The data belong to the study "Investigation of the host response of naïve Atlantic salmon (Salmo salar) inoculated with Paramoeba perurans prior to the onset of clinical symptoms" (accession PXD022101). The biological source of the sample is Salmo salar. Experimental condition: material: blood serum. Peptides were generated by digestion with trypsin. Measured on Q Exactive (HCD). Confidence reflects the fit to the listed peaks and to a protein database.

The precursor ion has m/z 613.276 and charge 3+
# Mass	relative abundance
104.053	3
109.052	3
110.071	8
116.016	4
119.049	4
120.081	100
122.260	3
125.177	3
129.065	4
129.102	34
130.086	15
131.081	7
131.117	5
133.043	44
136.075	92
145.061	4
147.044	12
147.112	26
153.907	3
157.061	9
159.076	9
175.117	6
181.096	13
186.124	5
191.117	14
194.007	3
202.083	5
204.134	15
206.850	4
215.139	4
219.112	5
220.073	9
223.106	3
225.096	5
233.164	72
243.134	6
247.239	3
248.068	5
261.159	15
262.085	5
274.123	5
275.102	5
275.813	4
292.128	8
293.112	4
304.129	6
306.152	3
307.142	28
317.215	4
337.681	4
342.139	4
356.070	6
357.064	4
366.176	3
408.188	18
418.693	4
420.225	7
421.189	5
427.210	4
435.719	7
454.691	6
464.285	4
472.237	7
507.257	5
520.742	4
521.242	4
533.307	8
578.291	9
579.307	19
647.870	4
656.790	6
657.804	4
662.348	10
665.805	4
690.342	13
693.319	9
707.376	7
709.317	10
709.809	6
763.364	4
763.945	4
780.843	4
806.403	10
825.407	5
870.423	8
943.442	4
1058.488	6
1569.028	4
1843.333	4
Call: FLC(cam)SGGSADHIDAVTC(cam)K 99%
Chemical formula: C76H120N22O27S2
Explained intensity: 48%
Bonds covered: 12 of 16
Taxon: Salmo salar
Precursor neutral mass: 1836.806 Da
Labelled peaks: y1 +K = 147.11; y2 +C(cam) = 307.14; y3 +T = 408.19; y4 +V = 507.26; y5 +A = 578.29; y6 +D = 693.32; y7 +I = 806.40; y8++ +H = 472.24; y9 +D = 1058.49; y13++ = 665.81; y14++ +S = 709.32; b2 +FL = 261.16; b3 +C(cam) = 421.19; y1-H2O = 129.10; y1-NH3 = 130.09; y9-H2O++ = 520.74; a2 = 233.16; int(SGG) = 202.08; int(DHI) = 366.18; imm. H = 110.07; imm. F = 120.08; imm. C(cam) = 133.04; y9-H2O++ isotope = 521.24